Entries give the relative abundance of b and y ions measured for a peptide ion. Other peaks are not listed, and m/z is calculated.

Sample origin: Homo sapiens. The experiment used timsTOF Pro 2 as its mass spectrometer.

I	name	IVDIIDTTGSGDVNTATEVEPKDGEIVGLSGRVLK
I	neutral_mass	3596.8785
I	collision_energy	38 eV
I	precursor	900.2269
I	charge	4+
Product m/z    Intensity      ion
328.187        78.7           b3
441.271        84.1           b4
554.355        53.6           b5
572.388        86.3           y5
669.382        28.4           b6
770.429        31.2           b7
784.462        48.1           y15 2+
829.525        42.6           y8
848.983        100.0          y16 2+
871.477        41.5           b8
898.517        48.6           y17 2+
928.499        40.4           b9
928.594        11.5           y9
963.039        12.0           y18 2+
1013.563       61.2           y19 2+
1015.531       93.5           b10
1156.626       45.9           y22 2+
1292.185       47.5           y25 2+
1364.212       47.5           y27 2+
1414.735       54.6           y28 2+

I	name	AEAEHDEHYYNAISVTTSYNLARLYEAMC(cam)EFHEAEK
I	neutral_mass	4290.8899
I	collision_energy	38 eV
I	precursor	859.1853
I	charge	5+
Product m/z    Intensity      ion
460.181        73.1           b8 2+
476.235        70.2           y4
538.226        46.2           b5
541.712        91.8           b9 2+
590.742        83.6           y9 2+
613.294        43.8           y5
623.244        63.7           b10 2+
626.260        48.5           y10 2+
680.265        66.7           b11 2+
715.784        59.7           b12 2+
760.362        24.0           y6
772.313        95.9           y12 2+
772.326        66.1           b13 2+
782.295        39.2           b7
815.842        54.4           b14 2+
889.405        15.2           y7
915.900        60.8           b16 2+
919.354        44.4           b8
942.424        59.7           y15 2+
966.424        18.7           b17 2+
1049.436       31.6           y8
1137.520       19.9           y18 2+
1180.476       27.5           y9
1181.036       40.9           y19 2+
1231.559       35.7           y20 2+
1251.513       21.1           y10
1282.083       63.7           y21 2+
1331.617       100.0          y22 2+
1380.556       12.9           y11

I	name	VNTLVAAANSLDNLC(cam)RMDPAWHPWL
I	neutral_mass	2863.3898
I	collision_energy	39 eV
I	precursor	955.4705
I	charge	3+
Product m/z    Intensity      ion
315.166        73.1           b3
415.234        47.8           y3
428.250        56.7           b4
527.319        100.0          b5
552.293        34.3           y4
598.356        38.8           b6
669.393        49.8           b7
734.834        56.7           y11 2+
740.430        61.7           b8
848.398        50.7           y13 2+
854.473        29.9           b9
906.462        42.3           y7
922.461        62.7           b17 2+
941.505        20.4           b10
1021.489       34.8           y8
1054.589       36.8           b11
1062.991       25.4           y17 2+
1064.020       19.9           b20 2+
1098.509       32.3           y18 2+
1134.028       48.3           y19 2+
1152.530       24.4           y9
1169.546       37.3           y20 2+
1169.616       53.7           b12
1219.081       53.7           y21 2+
1275.623       31.3           y22 2+
1326.146       59.7           y23 2+

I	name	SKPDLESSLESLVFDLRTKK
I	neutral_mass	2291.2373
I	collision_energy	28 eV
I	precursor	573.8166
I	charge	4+
Product m/z    Intensity      ion
503.806        63.6           y8 2+
541.298        54.3           b5
560.348        6.6            y9 2+
603.864        94.7           y10 2+
668.385        100.0          y11 2+
670.341        24.5           b6
724.927        86.8           y12 2+
768.443        48.3           y13 2+
811.959        44.4           y14 2+
876.481        15.9           y15 2+
907.536        55.0           y7
957.489        19.9           b9
1006.604       70.2           y8

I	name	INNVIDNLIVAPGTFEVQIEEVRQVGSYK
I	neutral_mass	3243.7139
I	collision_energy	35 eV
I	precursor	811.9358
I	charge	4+
Product m/z    Intensity      ion
419.233        60.1           y7 2+
441.246        100.0          b4
454.230        28.5           y4
554.330        55.7           b5
669.357        43.0           b6
718.381        60.7           y12 2+
783.400        42.4           b7
896.484        86.1           b8
985.005        61.4           y17 2+
1009.568       23.4           b9
1033.531       48.1           y18 2+
1069.050       47.5           y19 2+
1118.584       73.4           y20 2+
1179.673       32.3           b11

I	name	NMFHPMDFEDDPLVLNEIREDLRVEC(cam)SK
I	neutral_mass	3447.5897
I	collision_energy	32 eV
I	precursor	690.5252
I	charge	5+
Product m/z    Intensity      ion
393.159        49.7           b3
394.175        49.0           y3
446.239        100.0          y7 2+
510.707        67.5           b8 2+
530.218        49.0           b4
568.274        85.4           y9 2+
575.228        76.8           b9 2+
690.255        75.5           b11 2+
758.311        62.9           b6
767.388        82.1           y12 2+
824.410        76.8           y13 2+
873.338        13.2           b7
930.486        26.5           y15 2+
987.028        66.9           y16 2+
1020.407       78.1           b8
1035.554       68.2           y17 2+
1093.068       90.1           y18 2+
1215.102       70.8           y20 2+
1288.637       42.4           y21 2+
1379.503       47.0           b11
1589.640       13.9           b13

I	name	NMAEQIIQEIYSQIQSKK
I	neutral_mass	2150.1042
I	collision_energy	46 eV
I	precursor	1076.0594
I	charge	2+
Product m/z    Intensity      ion
246.091        86.7           b2
317.128        68.7           b3
362.240        50.0           y3
446.170        71.3           b4
490.298        100.0          y4
574.229        7.3            b5
603.382        75.3           y5
687.313        43.3           b6
800.397        39.3           b7
818.473        16.0           y7
981.536        59.3           y8
1057.498       45.3           b9
1094.620       30.0           y9
1170.582       26.0           b10
1223.663       32.7           y10
1351.722       41.3           y11
1464.806       26.0           y12
1577.890       34.0           y13

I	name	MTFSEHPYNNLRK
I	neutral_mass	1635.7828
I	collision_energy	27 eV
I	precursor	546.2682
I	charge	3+
Product m/z    Intensity      ion
233.095        28.3           b2
416.298        21.3           y3
452.754        26.4           y7 2+
521.283        23.2           y8 2+
585.804        24.0           y9 2+
611.253        41.7           b10 2+
629.320        35.2           y10 2+
644.384        31.3           y5
702.855        100.0          y11 2+
733.297        21.3           b6
753.378        37.3           y12 2+
807.447        18.3           y6
904.500        12.0           y7
1257.633       13.1           y10